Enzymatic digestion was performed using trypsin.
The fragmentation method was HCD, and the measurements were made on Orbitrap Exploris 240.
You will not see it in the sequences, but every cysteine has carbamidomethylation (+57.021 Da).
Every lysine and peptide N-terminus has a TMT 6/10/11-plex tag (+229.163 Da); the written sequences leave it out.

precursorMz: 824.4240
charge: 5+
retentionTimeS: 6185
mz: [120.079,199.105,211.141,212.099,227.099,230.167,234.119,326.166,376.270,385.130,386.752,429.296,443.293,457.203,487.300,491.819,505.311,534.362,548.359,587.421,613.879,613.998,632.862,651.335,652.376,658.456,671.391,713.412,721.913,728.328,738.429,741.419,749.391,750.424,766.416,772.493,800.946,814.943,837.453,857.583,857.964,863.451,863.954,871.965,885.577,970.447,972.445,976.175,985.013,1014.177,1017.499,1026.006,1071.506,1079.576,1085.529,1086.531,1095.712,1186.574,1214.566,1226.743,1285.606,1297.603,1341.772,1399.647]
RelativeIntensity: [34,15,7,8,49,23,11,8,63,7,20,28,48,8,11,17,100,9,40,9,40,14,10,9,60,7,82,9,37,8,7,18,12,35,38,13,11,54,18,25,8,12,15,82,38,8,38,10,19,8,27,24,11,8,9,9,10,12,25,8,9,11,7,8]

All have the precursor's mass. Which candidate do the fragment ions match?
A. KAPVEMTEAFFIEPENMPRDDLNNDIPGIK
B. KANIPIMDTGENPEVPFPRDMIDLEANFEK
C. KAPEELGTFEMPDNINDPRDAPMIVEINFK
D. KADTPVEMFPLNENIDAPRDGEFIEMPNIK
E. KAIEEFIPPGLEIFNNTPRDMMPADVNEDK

Candidate B. Series b and y, matched ions: 3 for A, 23 for B, 3 for C, 4 for D and 3 for E.

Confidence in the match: very strong, 99%
Peaks accounted for: [(505.31, "y2"), (871.97, "b12^2"), (671.39, "b8^2"), (376.27, "y1"), (652.38, "y3"), (814.94, "b11^2"), (227.10, "int. PE"), (443.29, "b4^2"), (548.36, "b6^2"), (613.88, "b7^2"), (766.42, "y4"), (885.58, "b4"), (721.91, "b9^2"), (750.42, "b10^2"), (120.08, "imm F"), (1017.50, "y15-17^2"), (857.58, "a4"), (1026.01, "y15^2"), (230.17, "cleaved tag"), (386.75, "b3^2"), (985.01, "b14^2"), (741.42, "b10-18^2"), (837.45, "y5"), (491.82, "b5^2"), (863.95, "b12-17^2 iso1"), (199.11, "int. PE-28"), (772.49, "b3"), (749.39, "y4-17"), (863.45, "b12-17^2"), (487.30, "y2-18"), (1095.71, "b6"), (587.42, "b1"), (728.33, "int. PRDMID"), (1079.58, "y7"), (1226.74, "b7"), (326.17, "int. PEV"), (212.10, "int. NP"), (457.20, "int. PIMD"), (1341.77, "b8"), (211.14, "int. IP"), (658.46, "b2")]